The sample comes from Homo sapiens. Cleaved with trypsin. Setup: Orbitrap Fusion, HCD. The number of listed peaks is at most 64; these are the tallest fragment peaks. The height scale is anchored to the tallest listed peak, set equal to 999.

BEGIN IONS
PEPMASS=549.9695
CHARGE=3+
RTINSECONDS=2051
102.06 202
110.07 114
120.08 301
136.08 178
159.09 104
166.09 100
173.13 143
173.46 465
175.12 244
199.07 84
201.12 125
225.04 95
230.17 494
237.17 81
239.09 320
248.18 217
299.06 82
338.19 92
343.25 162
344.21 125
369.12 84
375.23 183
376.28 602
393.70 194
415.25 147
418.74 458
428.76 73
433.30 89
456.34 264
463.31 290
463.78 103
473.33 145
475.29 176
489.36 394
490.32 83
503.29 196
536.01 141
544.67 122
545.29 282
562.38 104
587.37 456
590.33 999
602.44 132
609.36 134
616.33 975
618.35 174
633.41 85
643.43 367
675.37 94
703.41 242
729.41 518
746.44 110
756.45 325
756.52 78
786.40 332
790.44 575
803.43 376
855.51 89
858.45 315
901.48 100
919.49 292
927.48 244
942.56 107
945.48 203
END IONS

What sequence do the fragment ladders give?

In neutral form, the 3+ precursor at m/z 549.9695 has a mass of 1646.887 Da.

With water plus a proton (19.018) as the starting point, the y ladder from the C-terminus reads:
y1 175.12: +156.10 = R
y3 375.23: +200.11 = a gap that may be L/I + S, or T + V (this step gives no order)
y4 503.29: +128.06 = Q
y5 590.33: +87.04 = S
y6 703.41: +113.08 = L/I
y7 790.44: +87.03 = S
y8 919.49: +129.05 = E
Difference between MH+ and the last y ion: 728.40 = unidentified residues

b series from the N-terminal end, starting value H+ (1.007):
b2 545.29: +544.28 = a gap that may be E + W, after taking off the terminal +229.16 (this step gives no order)
b3 616.33: +71.04 = A
b4 729.41: +113.08 = L/I
b5 858.45: +129.04 = E
b6 945.48: +87.03 = S

The steps fix [544.28]ALESLSQ[200.11]R, where a mass stands for residues that they leave open. Any L could be I.

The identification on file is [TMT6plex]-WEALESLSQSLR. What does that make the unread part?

- [TMT6plex]-WE: calculated 544.285, observed 544.28
- SL: calculated 200.116, observed 200.11
The peptide's calculated mass is 1646.883 Da.

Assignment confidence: firm, 99%
Ion assignments: 175.12 -> y1 +R, 375.23 -> y3 +SL, 503.29 -> y4 +Q, 590.33 -> y5 +S, 703.41 -> y6 +L, 790.44 -> y7 +S, 919.49 -> y8 +E, 545.29 -> b2 +[TMT6plex]-WE, 616.33 -> b3 +A, 729.41 -> b4 +L, 858.45 -> b5 +E, 945.48 -> b6 +S, 901.48 -> y8-H2O, 927.48 -> b6-H2O, 102.06 -> imm E, 159.09 -> imm W, 230.17 -> cleaved tag